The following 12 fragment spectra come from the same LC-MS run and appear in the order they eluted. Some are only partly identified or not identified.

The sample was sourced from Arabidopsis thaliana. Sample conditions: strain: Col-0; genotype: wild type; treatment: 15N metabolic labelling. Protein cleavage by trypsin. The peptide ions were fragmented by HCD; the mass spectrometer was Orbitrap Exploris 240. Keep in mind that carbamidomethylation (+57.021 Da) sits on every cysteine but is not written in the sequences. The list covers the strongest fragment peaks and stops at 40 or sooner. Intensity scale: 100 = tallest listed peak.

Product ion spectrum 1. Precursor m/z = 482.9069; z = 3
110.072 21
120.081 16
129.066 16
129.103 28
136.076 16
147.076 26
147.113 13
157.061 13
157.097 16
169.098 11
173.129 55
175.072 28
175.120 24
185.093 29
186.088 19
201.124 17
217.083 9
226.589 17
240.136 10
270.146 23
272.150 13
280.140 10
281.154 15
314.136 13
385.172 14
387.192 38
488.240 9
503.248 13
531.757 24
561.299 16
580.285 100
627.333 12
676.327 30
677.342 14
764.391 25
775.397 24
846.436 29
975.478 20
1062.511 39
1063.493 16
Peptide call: SSLPSEAVDEKER 99%
Fragment ions:
110.072 21 ?
120.081 16 ?
129.066 16 ?
129.103 28 ?
136.076 16 ?
147.076 26 a2
147.113 13 ?
157.061 13 b2-H2O
157.097 16 internal PS-CO
169.098 11 ?
173.129 55 internal SL-CO
175.072 28 b2
175.120 24 y1
185.093 29 internal PS
186.088 19 ?
201.124 17 internal SL
217.083 9 internal SE
226.589 17 ?
240.136 10 ?
270.146 23 b3-H2O
272.150 13 y4-H2O^2
280.140 10 ?
281.154 15 y4^2
314.136 13 internal PSE
385.172 14 internal PSEA
387.192 38 y10^3
488.240 9 y8^2
503.248 13 ?
531.757 24 y9^2
561.299 16 y4
580.285 100 y10^2
627.333 12 ?
676.327 30 y5
677.342 14 ?
764.391 25 ?
775.397 24 y6
846.436 29 y7
975.478 20 y8
1062.511 39 y9
1063.493 16 ?

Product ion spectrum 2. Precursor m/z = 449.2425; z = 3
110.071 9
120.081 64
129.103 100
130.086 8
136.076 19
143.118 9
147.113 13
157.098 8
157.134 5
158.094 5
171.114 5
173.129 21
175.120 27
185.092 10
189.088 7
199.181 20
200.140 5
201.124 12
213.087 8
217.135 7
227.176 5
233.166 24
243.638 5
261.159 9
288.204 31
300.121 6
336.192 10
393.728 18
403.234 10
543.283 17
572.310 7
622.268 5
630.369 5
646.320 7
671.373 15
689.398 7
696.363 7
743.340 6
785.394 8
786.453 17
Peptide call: FISPDPSKDAIR 80%
Fragment ions:
110.071 9 ?
120.081 64 Imm-F
129.103 100 ?
130.086 8 ?
136.076 19 ?
143.118 9 ?
147.113 13 ?
157.098 8 internal SP-CO
157.134 5 ?
158.094 5 y1-NH3
171.114 5 ?
173.129 21 internal IS-CO
175.120 27 y1
185.092 10 internal SP
189.088 7 ?
199.181 20 ?
200.140 5 ?
201.124 12 internal IS
213.087 8 internal PD
217.135 7 ?
227.176 5 ?
233.166 24 a2
243.638 5 ?
261.159 9 b2
288.204 31 y2
300.121 6 internal SPD
336.192 10 y6-H2O^2
393.728 18 y7^2
403.234 10 ?
543.283 17 y10^2
572.310 7 ?
622.268 5 ?
630.369 5 ?
646.320 7 ?
671.373 15 ?
689.398 7 y6
696.363 7 ?
743.340 6 ?
785.394 8 ?
786.453 17 y7

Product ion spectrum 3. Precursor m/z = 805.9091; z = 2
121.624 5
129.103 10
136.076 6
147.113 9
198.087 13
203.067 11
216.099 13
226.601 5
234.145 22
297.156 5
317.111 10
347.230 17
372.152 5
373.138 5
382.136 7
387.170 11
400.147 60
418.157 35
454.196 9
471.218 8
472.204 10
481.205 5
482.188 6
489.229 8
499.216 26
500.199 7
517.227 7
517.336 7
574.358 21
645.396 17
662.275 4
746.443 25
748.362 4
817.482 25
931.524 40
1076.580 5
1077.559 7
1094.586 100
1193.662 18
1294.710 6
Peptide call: SN[Deamidated]NTVYNATAGGIISK 95%
Fragment ions:
121.624 5 ?
129.103 10 y1-H2O
136.076 6 Imm-Y
147.113 9 y1
198.087 13 internal NT-H2O
203.067 11 b2
216.099 13 internal NT
226.601 5 ?
234.145 22 y2
297.156 5 ?
317.111 10 b3
347.230 17 y3
372.152 5 ?
373.138 5 ?
382.136 7 ?
387.170 11 ?
400.147 60 b4-H2O
418.157 35 b4
454.196 9 ?
471.218 8 ?
472.204 10 ?
481.205 5 ?
482.188 6 ?
489.229 8 a5
499.216 26 b5-H2O
500.199 7 b5-NH3
517.227 7 b5
517.336 7 y5
574.358 21 y6
645.396 17 y7
662.275 4 b6-H2O
746.443 25 y8
748.362 4 ?
817.482 25 y9
931.524 40 y10
1076.580 5 y11-H2O
1077.559 7 y11-NH3
1094.586 100 y11
1193.662 18 y12
1294.710 6 y13

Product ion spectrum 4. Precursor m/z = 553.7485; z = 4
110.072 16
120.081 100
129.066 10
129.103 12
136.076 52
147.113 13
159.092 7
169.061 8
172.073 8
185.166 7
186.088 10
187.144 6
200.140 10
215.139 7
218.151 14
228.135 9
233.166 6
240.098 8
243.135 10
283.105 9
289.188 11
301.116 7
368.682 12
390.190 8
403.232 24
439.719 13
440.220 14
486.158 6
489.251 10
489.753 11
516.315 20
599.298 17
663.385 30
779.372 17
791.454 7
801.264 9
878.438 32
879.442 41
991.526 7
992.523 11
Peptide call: FGQEEETYNIVAAHGYFGR with an aluminium ion in place of three protons (+23.958 Da); the site is not settled 40%
Fragment ions:
110.072 16 Imm-H
120.081 100 Imm-F
129.066 10 ?
129.103 12 ?
136.076 52 Imm-Y
147.113 13 ?
159.092 7 ?
169.061 8 ?
172.073 8 ?
185.166 7 ?
186.088 10 internal GQ
187.144 6 ?
200.140 10 internal NI-CO
215.139 7 ?
218.151 14 ?
228.135 9 internal NI
233.166 6 ?
240.098 8 ?
243.135 10 ?
283.105 9 ?
289.188 11 ?
301.116 7 ?
368.682 12 y6^2
390.190 8 ?
403.232 24 ?
439.719 13 y8^2
440.220 14 y8^2 isotope
486.158 6 b4
489.251 10 y9^2
489.753 11 y9^2 isotope
516.315 20 ?
599.298 17 y5
663.385 30 ?
779.372 17 ?
791.454 7 ?
801.264 9 ?
878.438 32 y8
879.442 41 ?
991.526 7 ?
992.523 11 ?

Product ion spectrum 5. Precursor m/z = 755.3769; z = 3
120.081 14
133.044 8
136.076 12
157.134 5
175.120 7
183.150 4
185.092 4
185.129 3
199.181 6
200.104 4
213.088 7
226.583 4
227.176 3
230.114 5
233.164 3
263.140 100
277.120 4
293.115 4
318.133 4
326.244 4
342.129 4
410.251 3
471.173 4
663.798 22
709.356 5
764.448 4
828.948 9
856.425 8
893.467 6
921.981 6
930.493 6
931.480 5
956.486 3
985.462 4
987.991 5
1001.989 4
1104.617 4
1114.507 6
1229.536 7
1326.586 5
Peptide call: VGPRPEKPIEIYEFEGCPF 60%
Fragment ions:
120.081 14 Imm-F
133.044 8 Imm-C(cam)
136.076 12 Imm-Y
157.134 5 ?
175.120 7 ?
183.150 4 ?
185.092 4 ?
185.129 3 ?
199.181 6 ?
200.104 4 ?
213.088 7 ?
226.583 4 ?
227.176 3 ?
230.114 5 ?
233.164 3 ?
263.140 100 y2
277.120 4 internal EF
293.115 4 internal YE
318.133 4 ?
326.244 4 ?
342.129 4 ?
410.251 3 b4
471.173 4 ?
663.798 22 ?
709.356 5 ?
764.448 4 b7
828.948 9 ?
856.425 8 ?
893.467 6 ?
921.981 6 ?
930.493 6 ?
931.480 5 ?
956.486 3 ?
985.462 4 ?
987.991 5 ?
1001.989 4 ?
1104.617 4 ?
1114.507 6 ?
1229.536 7 ?
1326.586 5 ?

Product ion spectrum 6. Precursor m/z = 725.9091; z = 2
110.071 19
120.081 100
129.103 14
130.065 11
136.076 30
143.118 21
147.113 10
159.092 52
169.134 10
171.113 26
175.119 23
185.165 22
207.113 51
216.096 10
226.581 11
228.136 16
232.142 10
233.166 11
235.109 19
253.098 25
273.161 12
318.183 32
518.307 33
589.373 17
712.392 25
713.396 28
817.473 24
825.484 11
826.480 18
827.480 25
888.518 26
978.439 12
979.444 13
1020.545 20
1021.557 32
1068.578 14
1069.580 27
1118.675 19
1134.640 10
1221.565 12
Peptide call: VAFLGFAVQAAATGK 60%
Fragment ions:
110.071 19 ?
120.081 100 Imm-F
129.103 14 y1-H2O
130.065 11 ?
136.076 30 ?
143.118 21 a2
147.113 10 y1
159.092 52 ?
169.134 10 ?
171.113 26 b2
175.119 23 ?
185.165 22 ?
207.113 51 ?
216.096 10 ?
226.581 11 ?
228.136 16 ?
232.142 10 ?
233.166 11 ?
235.109 19 ?
253.098 25 ?
273.161 12 ?
318.183 32 b3
518.307 33 ?
589.373 17 ?
712.392 25 ?
713.396 28 ?
817.473 24 ?
825.484 11 ?
826.480 18 ?
827.480 25 ?
888.518 26 ?
978.439 12 ?
979.444 13 ?
1020.545 20 y11
1021.557 32 ?
1068.578 14 ?
1069.580 27 ?
1118.675 19 ?
1134.640 10 ?
1221.565 12 ?

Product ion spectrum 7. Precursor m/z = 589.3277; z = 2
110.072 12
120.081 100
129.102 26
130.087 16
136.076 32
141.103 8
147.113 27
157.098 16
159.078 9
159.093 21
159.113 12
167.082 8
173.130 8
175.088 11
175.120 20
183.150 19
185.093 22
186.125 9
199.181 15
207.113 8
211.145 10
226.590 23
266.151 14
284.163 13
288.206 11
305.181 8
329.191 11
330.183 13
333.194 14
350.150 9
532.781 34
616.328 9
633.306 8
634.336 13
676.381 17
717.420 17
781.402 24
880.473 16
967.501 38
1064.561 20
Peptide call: IPSVFW[Oxidation]VWK 70%
Fragment ions:
110.072 12 ?
120.081 100 Imm-F
129.102 26 y1-H2O
130.087 16 y1-NH3
136.076 32 ?
141.103 8 ?
147.113 27 y1
157.098 16 internal PS-CO
159.078 9 ?
159.093 21 Imm-W
159.113 12 ?
167.082 8 internal PS-H2O
173.130 8 ?
175.088 11 ?
175.120 20 ?
183.150 19 a2
185.093 22 internal PS
186.125 9 ?
199.181 15 ?
207.113 8 ?
211.145 10 b2
226.590 23 ?
266.151 14 internal PSV-H2O
284.163 13 internal PSV
288.206 11 ?
305.181 8 ?
329.191 11 ?
330.183 13 ?
333.194 14 y2
350.150 9 internal FW[Oxidation]
532.781 34 y8^2
616.328 9 y4-H2O
633.306 8 internal PSVFW[Oxidation]
634.336 13 y4
676.381 17 ?
717.420 17 ?
781.402 24 y5
880.473 16 y6
967.501 38 y7
1064.561 20 y8

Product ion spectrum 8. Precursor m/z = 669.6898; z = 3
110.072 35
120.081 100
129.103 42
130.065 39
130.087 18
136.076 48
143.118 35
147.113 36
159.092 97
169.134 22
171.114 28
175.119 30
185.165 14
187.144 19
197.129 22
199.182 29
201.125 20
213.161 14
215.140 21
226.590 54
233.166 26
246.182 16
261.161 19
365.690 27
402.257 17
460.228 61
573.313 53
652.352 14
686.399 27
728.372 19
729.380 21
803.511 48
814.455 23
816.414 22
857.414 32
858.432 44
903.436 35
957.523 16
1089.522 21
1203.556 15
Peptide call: VAYRPNDSWNPFSLIVK with an M+1 precursor 85%
Fragment ions:
110.072 35 ?
120.081 100 Imm-F
129.103 42 y1-H2O
130.065 39 ?
130.087 18 y1-NH3
136.076 48 Imm-Y
143.118 35 a2
147.113 36 y1
159.092 97 Imm-W
169.134 22 ?
171.114 28 b2
175.119 30 ?
185.165 14 internal IV-CO
187.144 19 ?
197.129 22 ?
199.182 29 ?
201.125 20 internal SL
213.161 14 internal IV
215.140 21 ?
226.590 54 ?
233.166 26 ?
246.182 16 y2
261.161 19 ?
365.690 27 ?
402.257 17 y7^2
460.228 61 ?
573.313 53 ?
652.352 14 ?
686.399 27 ?
728.372 19 ?
729.380 21 ?
803.511 48 y7
814.455 23 ?
816.414 22 b7
857.414 32 ?
858.432 44 ?
903.436 35 b8
957.523 16 ?
1089.522 21 b9
1203.556 15 b10

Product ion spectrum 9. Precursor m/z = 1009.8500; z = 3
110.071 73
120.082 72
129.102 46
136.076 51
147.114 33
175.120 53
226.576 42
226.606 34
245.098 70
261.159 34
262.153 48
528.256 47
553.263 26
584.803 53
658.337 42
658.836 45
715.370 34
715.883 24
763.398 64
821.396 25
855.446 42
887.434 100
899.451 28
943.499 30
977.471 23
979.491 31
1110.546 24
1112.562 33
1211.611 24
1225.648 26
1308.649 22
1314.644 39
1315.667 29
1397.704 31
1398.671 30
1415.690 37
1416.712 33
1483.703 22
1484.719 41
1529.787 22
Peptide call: GDIHGAGAAAPHLFLLSGQAFTEPIGFSDK with an M+3 precursor 50%; or GDIHGAGAAAPHLFLLSGQ[Deamidated]AFTEPIGFSDK with an M+2 precursor 40%
Fragment ions, assuming the first:
110.071 73 Imm-H
120.082 72 Imm-F
129.102 46 y1-H2O
136.076 51 ?
147.114 33 y1
175.120 53 ?
226.576 42 ?
226.606 34 ?
245.098 70 ?
261.159 34 ?
262.153 48 ?
528.256 47 b12^2
553.263 26 y5
584.803 53 b13^2
658.337 42 b14^2
658.836 45 b14^2 isotope
715.370 34 ?
715.883 24 ?
763.398 64 y7
821.396 25 b10
855.446 42 y16^2
887.434 100 ?
899.451 28 ?
943.499 30 ?
977.471 23 ?
979.491 31 ?
1110.546 24 ?
1112.562 33 ?
1211.611 24 y11
1225.648 26 ?
1308.649 22 ?
1314.644 39 ?
1315.667 29 b14
1397.704 31 ?
1398.671 30 ?
1415.690 37 ?
1416.712 33 ?
1483.703 22 y14
1484.719 41 ?
1529.787 22 ?

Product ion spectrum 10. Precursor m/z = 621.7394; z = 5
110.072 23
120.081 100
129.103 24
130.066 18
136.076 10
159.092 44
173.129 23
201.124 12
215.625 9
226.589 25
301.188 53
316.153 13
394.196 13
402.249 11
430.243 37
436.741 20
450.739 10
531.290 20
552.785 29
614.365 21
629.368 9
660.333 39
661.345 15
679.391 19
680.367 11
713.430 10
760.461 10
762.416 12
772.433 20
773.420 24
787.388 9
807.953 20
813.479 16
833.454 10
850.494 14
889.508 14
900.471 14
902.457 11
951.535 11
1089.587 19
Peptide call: no peptide assigned

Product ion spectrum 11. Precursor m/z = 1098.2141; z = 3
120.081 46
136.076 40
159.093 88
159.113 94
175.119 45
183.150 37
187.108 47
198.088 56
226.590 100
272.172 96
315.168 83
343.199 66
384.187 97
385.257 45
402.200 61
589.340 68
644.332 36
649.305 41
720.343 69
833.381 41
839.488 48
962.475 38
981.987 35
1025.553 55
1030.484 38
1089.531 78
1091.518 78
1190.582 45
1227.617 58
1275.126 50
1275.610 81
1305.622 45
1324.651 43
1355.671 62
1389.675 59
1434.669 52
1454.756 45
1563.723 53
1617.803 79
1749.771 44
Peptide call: SVQSIEVEEITDSGSIYVQSDGEHLGFLPR with an M+1 precursor 99%
Fragment ions:
120.081 46 Imm-F
136.076 40 Imm-Y
159.093 88 ?
159.113 94 a2
175.119 45 y1
183.150 37 ?
187.108 47 b2
198.088 56 ?
226.590 100 ?
272.172 96 y2
315.168 83 b3
343.199 66 ?
384.187 97 b4-H2O
385.257 45 y3
402.200 61 b4
589.340 68 y5
644.332 36 b6
649.305 41 ?
720.343 69 ?
833.381 41 ?
839.488 48 y7
962.475 38 ?
981.987 35 ?
1025.553 55 y9
1030.484 38 y19-NH3^2
1089.531 78 y20^2
1091.518 78 ?
1190.582 45 ?
1227.617 58 y11
1275.126 50 y23^2
1275.610 81 ?
1305.622 45 ?
1324.651 43 y24^2
1355.671 62 y12
1389.675 59 ?
1434.669 52 ?
1454.756 45 y13
1563.723 53 ?
1617.803 79 y14
1749.771 44 ?

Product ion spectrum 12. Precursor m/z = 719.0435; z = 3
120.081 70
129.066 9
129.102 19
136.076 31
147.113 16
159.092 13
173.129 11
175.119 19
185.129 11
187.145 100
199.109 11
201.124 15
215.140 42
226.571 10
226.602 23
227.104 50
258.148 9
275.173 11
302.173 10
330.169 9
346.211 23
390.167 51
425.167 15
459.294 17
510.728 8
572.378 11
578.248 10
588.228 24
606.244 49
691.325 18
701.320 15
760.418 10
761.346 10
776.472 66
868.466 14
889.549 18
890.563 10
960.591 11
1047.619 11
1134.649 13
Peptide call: TISIECGMQSSALGFLLAQK with an M+1 precursor 99%
Fragment ions:
120.081 70 Imm-F
129.066 9 ?
129.102 19 y1-H2O
136.076 31 ?
147.113 16 y1
159.092 13 ?
173.129 11 internal IS-CO
175.119 19 ?
185.129 11 internal AL
187.145 100 a2
199.109 11 ?
201.124 15 internal IS
215.140 42 b2
226.571 10 ?
226.602 23 ?
227.104 50 ?
258.148 9 y2-NH3
275.173 11 y2
302.173 10 b3
330.169 9 internal SIE
346.211 23 y3
390.167 51 ?
425.167 15 ?
459.294 17 y4
510.728 8 ?
572.378 11 y5
578.248 10 ?
588.228 24 ?
606.244 49 ?
691.325 18 ?
701.320 15 ?
760.418 10 ?
761.346 10 b7
776.472 66 y7
868.466 14 ?
889.549 18 y8
890.563 10 ?
960.591 11 y9
1047.619 11 y10
1134.649 13 y11